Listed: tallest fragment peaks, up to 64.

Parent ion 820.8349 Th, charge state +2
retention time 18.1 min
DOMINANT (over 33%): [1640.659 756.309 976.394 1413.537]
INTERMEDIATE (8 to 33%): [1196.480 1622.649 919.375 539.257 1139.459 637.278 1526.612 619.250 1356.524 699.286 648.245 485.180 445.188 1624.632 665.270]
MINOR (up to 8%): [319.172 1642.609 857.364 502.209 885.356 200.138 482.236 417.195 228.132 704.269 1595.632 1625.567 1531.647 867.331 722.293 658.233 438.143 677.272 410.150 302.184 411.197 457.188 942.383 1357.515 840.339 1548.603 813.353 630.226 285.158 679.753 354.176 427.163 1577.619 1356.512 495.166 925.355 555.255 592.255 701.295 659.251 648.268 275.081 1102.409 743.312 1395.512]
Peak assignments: 319.172 y3, 482.236 y4, 539.257 y5, 699.286 y6, 756.309 y7, 919.375 y8, 976.394 y9, 1139.459 y10, 1196.480 y11, 1356.512 y12, 1413.537 y13, 1526.612 y14, 228.132 b2, 285.158 b3, 445.188 b4, 502.209 b5, 665.270 b6, 722.293 b7, 885.356 b8, 942.383 b9, 1102.409 b10, 1395.512 y13-H2O, 200.138 a2, 417.195 a4, 637.278 a6, 857.364 a8, 1640.659 prec, 275.081 internal-GC(cam)G, 438.143 internal-GC(cam)GY, 1357.515 y12 isotope
Top candidate: (cam)-GLGC(cam)GYGYGC(cam)GYGSR
Conf.: possible
Observed mass: 1639.655 Da

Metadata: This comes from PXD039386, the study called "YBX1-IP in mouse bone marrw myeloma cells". Sample species: Mus musculus. The sample: material: bone marrow myeloma cells; treatment: immunoprecipitation with anti-YBX1 antibody; extract: YBX1 immunoprecipitate, in-gel trypsin digest. Digest: trypsin. Instrument used: Q Exactive HF. Fragmentation used: CID.